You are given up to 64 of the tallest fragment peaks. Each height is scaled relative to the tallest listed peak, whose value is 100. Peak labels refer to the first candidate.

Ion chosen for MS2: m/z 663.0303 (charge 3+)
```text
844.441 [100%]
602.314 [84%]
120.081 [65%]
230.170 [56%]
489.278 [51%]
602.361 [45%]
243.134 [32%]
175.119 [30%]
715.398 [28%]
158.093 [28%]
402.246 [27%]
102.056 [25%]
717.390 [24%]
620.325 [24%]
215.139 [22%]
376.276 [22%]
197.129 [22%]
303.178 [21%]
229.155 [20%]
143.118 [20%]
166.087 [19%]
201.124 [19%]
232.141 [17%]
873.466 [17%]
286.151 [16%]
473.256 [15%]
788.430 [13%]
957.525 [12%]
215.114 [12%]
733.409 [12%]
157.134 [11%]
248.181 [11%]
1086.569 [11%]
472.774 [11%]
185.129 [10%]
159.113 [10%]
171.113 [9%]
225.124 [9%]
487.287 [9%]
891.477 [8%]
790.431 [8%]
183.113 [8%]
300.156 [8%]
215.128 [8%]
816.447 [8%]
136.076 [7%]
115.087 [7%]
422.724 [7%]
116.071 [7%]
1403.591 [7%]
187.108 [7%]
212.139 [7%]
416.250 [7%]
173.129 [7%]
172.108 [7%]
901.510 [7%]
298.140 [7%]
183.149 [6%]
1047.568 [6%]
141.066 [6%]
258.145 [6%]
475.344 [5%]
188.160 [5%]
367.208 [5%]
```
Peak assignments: 175.119 y1; 232.141 y2; 303.178 y3; 402.246 y4; 489.278 y5; 602.361 y6; 717.390 y7; 788.430 y8; 901.510 y9; 416.250 b1; 487.287 b2; 602.314 b3; 715.398 b4; 844.441 b5; 957.525 b6; 1086.569 b7; 158.093 y1-NH3; 215.114 y2-NH3; 286.151 y3-NH3; 816.447 a5; 143.118 int(VA-CO); 157.134 int(LA-CO); 159.113 int(SV-CO); 171.113 int(VA); 173.129 int(IS-CO); 183.113 int(IS-H2O); 185.129 int(LA); 187.108 int(SV); 201.124 int(IS); 215.139 int(IE-CO); 225.124 int(IE-H2O); 243.134 int(IE); 258.145 int(SVA); 300.156 int(ADI); 102.056 imm E; 230.170 cleaved tag
Peptide matches:
- [+229.1629]-WADIELELADISVAGR, probability 99%
Error: +3.3 ppm
Intensity explained: 70%
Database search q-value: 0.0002
Residues the ladder does not order: none

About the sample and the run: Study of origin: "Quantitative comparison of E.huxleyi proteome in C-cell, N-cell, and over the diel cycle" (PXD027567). Taxon: Emiliania huxleyi. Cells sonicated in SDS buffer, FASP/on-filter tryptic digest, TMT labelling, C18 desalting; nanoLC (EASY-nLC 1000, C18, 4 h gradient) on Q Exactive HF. The digestion used trypsin. Fragmentation: HCD; instrument: Q Exactive HF.